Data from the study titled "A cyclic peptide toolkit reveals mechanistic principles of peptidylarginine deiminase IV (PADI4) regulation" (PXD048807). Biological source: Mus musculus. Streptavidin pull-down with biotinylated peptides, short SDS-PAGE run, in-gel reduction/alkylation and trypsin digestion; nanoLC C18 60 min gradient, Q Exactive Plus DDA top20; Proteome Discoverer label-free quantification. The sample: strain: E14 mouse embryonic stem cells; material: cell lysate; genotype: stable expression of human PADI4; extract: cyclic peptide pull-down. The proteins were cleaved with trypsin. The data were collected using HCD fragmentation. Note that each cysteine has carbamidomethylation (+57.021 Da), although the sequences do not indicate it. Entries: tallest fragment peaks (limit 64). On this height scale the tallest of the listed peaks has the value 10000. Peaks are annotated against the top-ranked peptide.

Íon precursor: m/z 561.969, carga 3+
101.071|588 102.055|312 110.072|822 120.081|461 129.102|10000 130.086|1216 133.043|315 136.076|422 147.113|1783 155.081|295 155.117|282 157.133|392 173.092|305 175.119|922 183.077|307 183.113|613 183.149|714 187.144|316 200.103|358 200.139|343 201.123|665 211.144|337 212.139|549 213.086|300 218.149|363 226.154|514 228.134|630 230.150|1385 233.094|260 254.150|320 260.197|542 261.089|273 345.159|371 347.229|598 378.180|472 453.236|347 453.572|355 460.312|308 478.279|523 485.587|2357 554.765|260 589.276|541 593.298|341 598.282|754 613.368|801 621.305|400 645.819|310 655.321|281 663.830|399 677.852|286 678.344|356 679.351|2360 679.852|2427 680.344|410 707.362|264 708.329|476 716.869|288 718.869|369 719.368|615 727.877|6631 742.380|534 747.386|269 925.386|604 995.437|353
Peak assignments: 147.113: y1+ +K, 260.197: y2+ +L, 347.229: y3+ +S, 460.312: y4+ +I, 679.351: y12++, 453.236: y12+++, 727.877: y13++ +P, 485.587: y13+++, 230.150: b2+ +TK, 129.102: y1-H2O+, 130.086: y1-NH3+, 718.869: y13-H2O++, 719.368: y13-NH3++, 212.139: b2-H2O+, 593.298: b6-NH3+, 102.055: immonium E, 453.572: y12+++ isotope, 679.852: y12++ isotope
Ranked matches:
#1 TKPPGEEREAEISLK, probability 90%
Calculated mass: 1682.8839 Da | Matched intensity: 62% | Protein match: PC4 and SFRS1-interacting protein (Psip1, Q99JF8) | Residues: 508-522